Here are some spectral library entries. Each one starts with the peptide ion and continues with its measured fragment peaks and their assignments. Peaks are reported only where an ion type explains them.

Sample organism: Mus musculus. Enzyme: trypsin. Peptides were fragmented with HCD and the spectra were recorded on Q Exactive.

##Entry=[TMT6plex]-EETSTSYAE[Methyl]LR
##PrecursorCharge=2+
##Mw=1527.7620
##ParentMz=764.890
     peak_mz       I(rel)          Ion
     112.087           11 immonium R-NH3
     136.076           60   immonium Y
     158.093           28       y1-NH3
     175.119          100           y1
     230.171           95   intact tag
     271.177           16       y2-NH3
     288.204           10           y2
     331.218           46           a1
     359.213           54           b1
     460.261           19           a2
     488.256           41           b2
     502.297            9           y4
     589.305           16           b3
     676.336           17           b4
     759.376            8       b5-H2O
     777.383           14           b5
     846.405           39       b6-H2O
     864.416           41           b6
     940.473           15           y8
    1009.469           15       b7-H2O
    1027.481           19           b7
    1041.525           22           y9
    1098.515           36           b8
    1170.567           13          y10
    1171.570           14     y10 iso1
    1241.578           14           b9
END
Posterior probability: 0.90

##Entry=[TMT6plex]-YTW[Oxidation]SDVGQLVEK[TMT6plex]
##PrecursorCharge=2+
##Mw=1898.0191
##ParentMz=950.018
     peak_mz       I(rel)          Ion
     102.056            5   immonium E
     136.076            4   immonium Y
     230.171          100   intact tag
     365.239           17           a1
     376.276           37           y1
     393.234           26           b1
     466.287            8           a2
     487.309            4       y2-H2O
     494.282           13           b2
     505.319           18           y2
     604.388           16           y3
     696.357            7           b3
     717.472            8           y4
     880.402            3       b5-H2O
     898.415           27           b5
     902.552           10           y6
     997.489            6           b6
    1001.617            8           y7
    1054.508            4           b7
    1182.565            6           b8
END
Posterior probability: 0.90